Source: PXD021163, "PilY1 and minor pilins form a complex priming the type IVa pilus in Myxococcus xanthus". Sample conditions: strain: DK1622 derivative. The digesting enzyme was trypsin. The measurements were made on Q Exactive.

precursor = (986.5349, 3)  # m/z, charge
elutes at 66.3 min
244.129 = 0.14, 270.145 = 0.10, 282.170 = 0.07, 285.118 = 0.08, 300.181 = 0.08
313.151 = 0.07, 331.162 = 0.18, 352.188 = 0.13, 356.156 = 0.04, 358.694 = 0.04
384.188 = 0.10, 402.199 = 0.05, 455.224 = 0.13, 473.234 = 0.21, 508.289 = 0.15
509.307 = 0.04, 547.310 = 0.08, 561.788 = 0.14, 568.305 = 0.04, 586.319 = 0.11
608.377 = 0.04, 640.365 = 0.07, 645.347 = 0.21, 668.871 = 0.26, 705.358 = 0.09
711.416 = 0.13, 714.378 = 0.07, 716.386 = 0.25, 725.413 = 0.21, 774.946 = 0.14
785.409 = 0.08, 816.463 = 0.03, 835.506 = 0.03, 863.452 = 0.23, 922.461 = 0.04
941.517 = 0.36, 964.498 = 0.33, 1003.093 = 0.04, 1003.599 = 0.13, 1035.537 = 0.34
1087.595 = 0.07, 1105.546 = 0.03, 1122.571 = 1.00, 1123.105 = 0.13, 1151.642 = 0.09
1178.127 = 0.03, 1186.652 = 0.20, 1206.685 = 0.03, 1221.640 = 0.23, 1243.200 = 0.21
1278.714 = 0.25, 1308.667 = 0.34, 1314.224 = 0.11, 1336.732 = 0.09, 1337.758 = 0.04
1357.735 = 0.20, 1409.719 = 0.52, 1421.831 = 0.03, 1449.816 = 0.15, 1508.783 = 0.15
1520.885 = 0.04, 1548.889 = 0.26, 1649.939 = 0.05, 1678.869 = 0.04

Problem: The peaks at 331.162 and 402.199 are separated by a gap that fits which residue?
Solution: The gap comes to 71.037. The residue that fits is alanine (A), residue mass 71.037.

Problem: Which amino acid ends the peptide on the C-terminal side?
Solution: The residue is arginine (R).

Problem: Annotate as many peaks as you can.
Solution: y10+ 1122.571; y13+ 1409.719; b10+ 941.517; y9+ 1035.537; y12+ 1308.667; y8+ 964.498; b14++ 668.871; b16+ 1548.889; y6+ 716.386; y24++ 1278.714; y7+ 863.452; y11+ 1221.640; b15++ 725.413; y5+ 645.347; y23++ 1243.200; b6+ 473.234; y22++ 1186.652; y26++ 1357.735; b4+ 331.162; y14+ 1508.783; b15+ 1449.816; y4+ 508.289; y10++ 561.788; b3+ 244.129; b16++ 774.946; b6-H2O+ 455.224; b7+ 586.319; y25++ 1314.224; b5-H2O+ 384.188; y13++ 705.358; b14+ 1336.732; b12+ 1151.642; b9+ 785.409; b4-H2O+ 313.151; b8+ 714.378; b13++ 640.365; b5+ 402.199; b17+ 1649.939; a16+ 1520.885; y6++ 358.694; b7-H2O+ 568.305; internal PLQGL 509.307; internal PLQGLV 608.377; y10-NH3+ 1105.546; y22-NH3++ 1178.127; a15+ 1421.831; b17-H2O++ 816.463

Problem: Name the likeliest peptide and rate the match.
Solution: SGVSAALQARPLQGLVTSVSATFAHAYVR (almost certain, 99%)

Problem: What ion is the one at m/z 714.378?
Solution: The ion b8+ gives the peak at m/z 714.378; it corresponds to the first 8 residues (SGVSAALQ), charge 1+.

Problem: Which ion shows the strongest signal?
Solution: Ion: y10+. m/z: 1122.571. Corresponds to the last 10 residues (SATFAHAYVR), charge 1+.

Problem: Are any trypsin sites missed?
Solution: There are none.

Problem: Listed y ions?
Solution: y4, y5, y6, y7, y8, y9, y10, y11, y12, y13, y14, y22, y23, y24, y25 and y26.